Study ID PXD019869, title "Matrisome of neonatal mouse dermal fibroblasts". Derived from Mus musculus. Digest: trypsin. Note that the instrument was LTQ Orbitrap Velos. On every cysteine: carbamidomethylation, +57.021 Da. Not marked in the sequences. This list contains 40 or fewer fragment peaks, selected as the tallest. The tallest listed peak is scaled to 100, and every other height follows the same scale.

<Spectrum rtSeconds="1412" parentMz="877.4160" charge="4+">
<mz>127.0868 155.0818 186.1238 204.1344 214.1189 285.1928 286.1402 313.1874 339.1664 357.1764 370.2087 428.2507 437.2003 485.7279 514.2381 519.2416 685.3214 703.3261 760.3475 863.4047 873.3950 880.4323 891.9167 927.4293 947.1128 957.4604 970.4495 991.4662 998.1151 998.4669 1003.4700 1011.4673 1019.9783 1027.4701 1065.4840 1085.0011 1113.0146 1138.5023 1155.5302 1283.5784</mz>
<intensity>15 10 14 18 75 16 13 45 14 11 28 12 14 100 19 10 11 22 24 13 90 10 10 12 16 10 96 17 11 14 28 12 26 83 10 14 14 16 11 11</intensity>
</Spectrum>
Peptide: unknown
Neutral mass: 3505.635 Da